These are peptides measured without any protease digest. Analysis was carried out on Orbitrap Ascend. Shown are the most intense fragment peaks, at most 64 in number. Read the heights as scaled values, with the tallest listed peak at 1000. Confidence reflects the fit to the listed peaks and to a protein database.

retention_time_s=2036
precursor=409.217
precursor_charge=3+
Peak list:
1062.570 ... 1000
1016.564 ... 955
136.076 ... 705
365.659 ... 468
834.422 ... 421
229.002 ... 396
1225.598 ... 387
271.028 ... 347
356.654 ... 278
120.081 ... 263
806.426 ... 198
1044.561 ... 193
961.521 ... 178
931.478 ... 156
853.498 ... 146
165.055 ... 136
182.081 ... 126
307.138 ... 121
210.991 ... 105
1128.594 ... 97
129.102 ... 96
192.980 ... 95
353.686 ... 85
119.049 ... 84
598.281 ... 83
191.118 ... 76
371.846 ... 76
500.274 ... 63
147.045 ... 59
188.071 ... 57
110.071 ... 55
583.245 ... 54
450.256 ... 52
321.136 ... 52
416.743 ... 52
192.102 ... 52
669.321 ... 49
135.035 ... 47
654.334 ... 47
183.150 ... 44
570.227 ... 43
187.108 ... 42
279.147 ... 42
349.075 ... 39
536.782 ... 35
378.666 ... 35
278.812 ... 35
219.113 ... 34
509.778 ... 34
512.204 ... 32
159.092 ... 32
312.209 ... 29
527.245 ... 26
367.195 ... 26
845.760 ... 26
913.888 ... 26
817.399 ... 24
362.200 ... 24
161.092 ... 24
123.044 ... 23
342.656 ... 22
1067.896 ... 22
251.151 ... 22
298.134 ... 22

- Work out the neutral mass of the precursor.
  Evaluating 3 × (m/z − 1.00728) gives 1224.629 Da.

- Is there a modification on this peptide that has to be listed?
  The answer is no.

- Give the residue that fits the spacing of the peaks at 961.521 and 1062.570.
  With a residue mass of 101.048, threonine (T) matches the gap of 101.049.

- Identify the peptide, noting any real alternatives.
    YTERRQPLY [secure, 99%]

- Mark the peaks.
  immonium Y 136.08; y1 182.08; b5^2 353.69; y6^2 416.74; a6 806.43; b6-NH3 817.40; b6 834.42; b7 931.48; y7 961.52; a8 1016.56; b8 1044.56; y8 1062.57

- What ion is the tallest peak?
  Identity of m/z 1062.570: y8 - the last 8 residues (TERRQPLY), charge 1+.

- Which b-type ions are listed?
  b5, b6, b7 and b8.